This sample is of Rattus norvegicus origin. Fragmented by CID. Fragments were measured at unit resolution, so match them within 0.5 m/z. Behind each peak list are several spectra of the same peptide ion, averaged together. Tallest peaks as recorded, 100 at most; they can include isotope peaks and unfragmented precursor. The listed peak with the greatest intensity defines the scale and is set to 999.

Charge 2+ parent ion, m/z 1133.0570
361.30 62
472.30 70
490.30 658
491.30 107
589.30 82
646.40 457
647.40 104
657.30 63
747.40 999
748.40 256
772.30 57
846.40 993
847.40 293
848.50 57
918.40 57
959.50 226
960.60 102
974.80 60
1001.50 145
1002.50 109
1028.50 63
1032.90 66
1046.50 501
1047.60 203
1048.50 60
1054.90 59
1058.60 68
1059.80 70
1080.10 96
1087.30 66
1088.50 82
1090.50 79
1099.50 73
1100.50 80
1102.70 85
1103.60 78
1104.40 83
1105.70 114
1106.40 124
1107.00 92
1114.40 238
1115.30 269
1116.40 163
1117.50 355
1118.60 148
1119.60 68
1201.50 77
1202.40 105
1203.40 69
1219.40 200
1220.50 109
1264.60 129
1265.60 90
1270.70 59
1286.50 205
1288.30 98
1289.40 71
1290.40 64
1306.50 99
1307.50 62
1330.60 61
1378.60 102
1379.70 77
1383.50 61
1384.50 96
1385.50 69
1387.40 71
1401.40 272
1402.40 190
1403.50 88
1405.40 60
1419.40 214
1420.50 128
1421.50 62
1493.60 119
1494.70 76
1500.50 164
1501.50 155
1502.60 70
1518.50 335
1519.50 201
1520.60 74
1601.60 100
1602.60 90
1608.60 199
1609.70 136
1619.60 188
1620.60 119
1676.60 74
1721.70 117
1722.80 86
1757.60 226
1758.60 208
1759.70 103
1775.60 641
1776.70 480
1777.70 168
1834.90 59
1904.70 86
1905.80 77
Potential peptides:
* ADMILLDDNFASIVTGVEEGR, 99%
Modifications: none
Fragment matches: 747.40 y7 or y14++, 846.40 y8, 490.30 y4, 1775.60 b17, 1046.50 y10, 1776.70 b17 isotope, 646.40 y6, 1117.50 y11, 1518.50 b14, 847.40 y8 isotope, 959.50 y9, 1047.60 y10 isotope, 1519.50 b14 isotope, 1219.40 b11, 1608.60 y15, 1619.60 b15, 1118.60 y11 isotope, 1001.50 b9, 1609.70 y15 isotope, 1264.60 y12, 1493.60 y14, 1620.60 b15 isotope, 1721.70 y16, 1220.50 b11 isotope, 1002.50 b9 isotope, 491.30 y4 isotope, 1202.40 b11-NH3, 647.40 y6 isotope, 960.60 y9 isotope, 1378.60 y13, 1601.60 b15-H2O, 1306.50 b12, 1602.60 b15-H2O isotope, 1265.60 y12 isotope, 1722.80 y16 isotope, 1904.70 b18, 589.30 y5, 1100.50 y11-NH3, 1201.50 b11-H2O, 1905.80 b18 isotope, 1379.70 y13 isotope, 1494.70 y14 isotope, 1676.60 b16, 1099.50 y11-H2O, 1203.40 b11-NH3 isotope, 657.30 b6, 1028.50 y10-H2O, 1307.50 b12 isotope, 361.30 y3, 1834.90 y17, 772.30 b7